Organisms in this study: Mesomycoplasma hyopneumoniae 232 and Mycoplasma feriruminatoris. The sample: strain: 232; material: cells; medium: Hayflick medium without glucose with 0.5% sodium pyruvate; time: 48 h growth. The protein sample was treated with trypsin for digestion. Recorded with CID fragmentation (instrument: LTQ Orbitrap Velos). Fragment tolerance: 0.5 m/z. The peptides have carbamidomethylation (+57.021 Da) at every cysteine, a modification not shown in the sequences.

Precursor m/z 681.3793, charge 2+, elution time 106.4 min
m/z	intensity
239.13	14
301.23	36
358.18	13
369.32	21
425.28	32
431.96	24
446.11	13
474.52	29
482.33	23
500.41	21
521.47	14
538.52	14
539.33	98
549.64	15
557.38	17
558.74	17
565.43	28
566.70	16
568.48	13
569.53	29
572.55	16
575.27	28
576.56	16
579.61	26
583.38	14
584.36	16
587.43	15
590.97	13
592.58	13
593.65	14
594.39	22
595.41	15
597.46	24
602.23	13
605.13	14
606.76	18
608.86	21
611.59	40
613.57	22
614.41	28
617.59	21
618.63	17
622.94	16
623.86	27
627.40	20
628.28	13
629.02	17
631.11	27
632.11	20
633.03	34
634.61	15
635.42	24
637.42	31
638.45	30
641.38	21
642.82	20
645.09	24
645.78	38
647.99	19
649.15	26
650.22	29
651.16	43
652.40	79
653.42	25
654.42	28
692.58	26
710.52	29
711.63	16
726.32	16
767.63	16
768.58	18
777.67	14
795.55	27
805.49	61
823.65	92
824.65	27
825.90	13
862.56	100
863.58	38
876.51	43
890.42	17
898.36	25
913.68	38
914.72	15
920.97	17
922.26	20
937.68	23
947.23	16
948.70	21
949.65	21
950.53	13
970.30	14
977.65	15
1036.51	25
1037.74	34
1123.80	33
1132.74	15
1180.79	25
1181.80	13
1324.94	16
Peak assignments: 239.13 is y2 +GY, 425.28 is y3 +W, 539.33 is y4 +N, 652.40 is y5 +I, 862.56 is y7 +PI, 949.65 is y8 +S, 1036.51 is y9 +S, 500.41 is b5, 597.46 is b6 +P, 710.52 is b7 +I, 823.65 is b8 +I, 937.68 is b9 +N, 1123.80 is b10 +W, 1180.79 is b11 +G, 635.42 is y5-NH3, 482.33 is b5-H2O, 692.58 is b7-H2O, 653.42 is y5 13C, 711.63 is b7 13C, 824.65 is b8 13C, 863.58 is y7 13C, 950.53 is y8 13C, 1181.80 is b11 13C
ID: VIISSPIINWGY
Certainty: 99%
Modifications: none; Molecular formula: C66H100N14O17; Share of listed intensity explained: 33%; Cleavage: one end was not made by the enzyme; Residues whose order the peaks leave open: V1-I3